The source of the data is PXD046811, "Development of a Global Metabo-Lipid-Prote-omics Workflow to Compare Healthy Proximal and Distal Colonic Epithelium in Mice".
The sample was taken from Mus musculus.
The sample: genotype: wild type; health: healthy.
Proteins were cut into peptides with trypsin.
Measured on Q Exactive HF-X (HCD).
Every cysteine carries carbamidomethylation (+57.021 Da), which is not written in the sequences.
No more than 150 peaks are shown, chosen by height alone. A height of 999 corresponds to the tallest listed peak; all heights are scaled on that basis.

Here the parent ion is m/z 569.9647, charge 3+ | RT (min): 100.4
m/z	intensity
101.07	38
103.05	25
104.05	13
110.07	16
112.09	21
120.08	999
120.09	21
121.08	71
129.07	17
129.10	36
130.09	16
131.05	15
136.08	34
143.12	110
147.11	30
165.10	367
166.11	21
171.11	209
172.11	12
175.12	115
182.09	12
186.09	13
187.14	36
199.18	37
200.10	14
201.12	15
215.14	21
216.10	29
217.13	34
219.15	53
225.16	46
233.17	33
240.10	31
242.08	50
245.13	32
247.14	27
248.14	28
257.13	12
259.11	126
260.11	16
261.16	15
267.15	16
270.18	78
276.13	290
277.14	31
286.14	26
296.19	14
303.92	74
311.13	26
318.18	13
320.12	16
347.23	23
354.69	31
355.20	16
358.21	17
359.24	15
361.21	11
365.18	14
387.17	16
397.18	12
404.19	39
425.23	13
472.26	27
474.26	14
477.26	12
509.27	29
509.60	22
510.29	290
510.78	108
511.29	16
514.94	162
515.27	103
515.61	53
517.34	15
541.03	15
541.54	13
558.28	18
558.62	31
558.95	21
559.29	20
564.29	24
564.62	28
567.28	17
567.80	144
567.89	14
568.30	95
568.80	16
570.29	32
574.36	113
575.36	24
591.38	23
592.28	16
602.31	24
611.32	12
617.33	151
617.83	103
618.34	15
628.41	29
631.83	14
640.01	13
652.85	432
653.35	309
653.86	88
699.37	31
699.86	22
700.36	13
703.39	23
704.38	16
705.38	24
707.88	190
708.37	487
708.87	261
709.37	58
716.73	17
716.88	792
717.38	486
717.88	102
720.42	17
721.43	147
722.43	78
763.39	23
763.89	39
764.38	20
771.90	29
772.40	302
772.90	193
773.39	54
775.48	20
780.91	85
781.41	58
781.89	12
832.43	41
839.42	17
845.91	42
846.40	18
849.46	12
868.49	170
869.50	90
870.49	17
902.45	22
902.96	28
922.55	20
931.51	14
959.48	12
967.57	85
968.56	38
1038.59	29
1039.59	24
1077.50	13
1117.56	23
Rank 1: FQQAVDAVEEFLRR
Posterior probability: 0.99
Formula: C76H118N22O23 | Share of listed intensity explained: 66% | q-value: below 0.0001 | Protein: Cytokine-like nuclear factor N-PAC (Glyr1, Q922P9) | Order not fixed by the main ion series: A7-V8, F11-R13
Annotated peaks:
Q immonium 101.07
R-NH3 immonium 112.09
F immonium 120.08
F immonium isotope 121.08
internal-QA-CO 172.11
y1 175.12
internal-QA 200.10
internal-FL-CO 233.17
a2 248.14
internal-QQ 257.13
b2-NH3 259.11
b2-NH3 isotope 260.11
internal-FL 261.16
b2 276.13
b2 isotope 277.14
internal-AVD 286.14
y4²⁺ 296.19
b3-NH3 387.17
b3 404.19
y6²⁺ 425.23
y8²⁺ 510.29
y8²⁺ isotope 510.78
y8²⁺ 2nd isotope 511.29
precursor-NH3³⁺ 564.29
precursor-NH3³⁺ isotope 564.62
y9²⁺ 567.80
y9²⁺ isotope 568.30
y9²⁺ 2nd isotope 568.80
y4 591.38
y10²⁺ 617.33
y10²⁺ isotope 617.83
y10²⁺ 2nd isotope 618.34
y11²⁺ 652.85
y11²⁺ isotope 653.35
y11²⁺ 2nd isotope 653.86
y5-NH3 703.39
y12-H2O²⁺ 707.88
y12-NH3²⁺ 708.37
y12-NH3²⁺ isotope 708.87
y12-NH3²⁺ 2nd isotope 709.37
y12²⁺ 716.88
y12²⁺ isotope 717.38
y12²⁺ 2nd isotope 717.88
y5 720.42
y13-H2O²⁺ 771.90
y13-NH3²⁺ 772.40
y13-NH3²⁺ isotope 772.90
y13-NH3²⁺ 2nd isotope 773.39
y13²⁺ 780.91
y13²⁺ isotope 781.41
y6-NH3 832.43
y6 849.46
y7-NH3 931.51
y9-NH3 1117.56
Probable co-eluting peptide: VAVFFGGLSIK (2+, m/z 569.34): y1 147.11, b2 171.11, b3 270.18, y3 347.23, y5 517.34, y6 574.36, y7 721.43, y8 868.49, y9 967.57, y10 1038.59